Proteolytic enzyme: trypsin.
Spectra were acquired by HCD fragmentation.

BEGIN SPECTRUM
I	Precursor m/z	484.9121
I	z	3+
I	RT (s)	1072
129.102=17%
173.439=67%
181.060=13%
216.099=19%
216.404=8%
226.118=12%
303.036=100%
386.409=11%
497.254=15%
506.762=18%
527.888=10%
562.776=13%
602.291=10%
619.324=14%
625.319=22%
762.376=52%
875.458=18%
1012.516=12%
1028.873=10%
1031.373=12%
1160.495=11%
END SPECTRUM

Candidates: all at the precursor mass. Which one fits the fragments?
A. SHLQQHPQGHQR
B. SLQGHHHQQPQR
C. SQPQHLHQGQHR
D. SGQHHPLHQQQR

Answer: C
How many b and y ions does each candidate match? 2 for A, 1 for B, 8 for C and 0 for D.

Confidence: secure, 99%
Annotation: 762.376: y6; 625.319: y5; 216.099: b2; 875.458: y7; 506.762: y8^2; 497.254: y4; 619.324: y10^2; 562.776: b10-NH3^2; 1012.516: y8